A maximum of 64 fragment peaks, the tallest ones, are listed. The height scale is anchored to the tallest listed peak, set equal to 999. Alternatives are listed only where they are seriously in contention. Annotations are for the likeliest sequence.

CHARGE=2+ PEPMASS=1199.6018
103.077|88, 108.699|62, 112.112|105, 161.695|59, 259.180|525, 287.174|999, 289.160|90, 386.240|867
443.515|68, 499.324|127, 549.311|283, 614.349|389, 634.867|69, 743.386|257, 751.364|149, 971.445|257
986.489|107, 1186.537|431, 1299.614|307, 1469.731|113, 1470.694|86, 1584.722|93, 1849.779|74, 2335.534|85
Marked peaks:
289.160	y2+
549.311	y4+
751.364	y6+
971.445	y8+
1186.537	y10+
1299.614	y11+
1469.731	y13+
1584.722	y14+
287.174	b2+
386.240	b3+
499.324	b4+
614.349	b5+
743.386	b6+
986.489	b9+
259.180	a2+
Sequence: (+26)-FLVLDEADGLLSQGYSDFINR, probability 0.90
Modifications: an acetaldehyde adduct on the N-terminus
Calculated mass: 2397.1852 Da
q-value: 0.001
Source protein: ATP-dependent RNA helicase DDX1 (DDX1, Q92499)
Protein positions: 366-386
Organism: Homo sapiens
Observed mass: 2397.189 Da
Order not shown by the fragments: F1-L2, S12-Q13, G14-Y15, S16-D17, F18-I19, N20-R21

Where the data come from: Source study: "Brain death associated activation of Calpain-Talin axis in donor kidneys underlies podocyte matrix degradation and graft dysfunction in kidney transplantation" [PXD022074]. The sample under study is from Homo sapiens. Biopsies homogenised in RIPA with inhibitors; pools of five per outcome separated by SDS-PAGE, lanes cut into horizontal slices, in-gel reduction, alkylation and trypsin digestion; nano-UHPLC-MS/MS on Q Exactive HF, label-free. The peptides result from digestion with trypsin. The spectra were recorded on Q Exactive HF.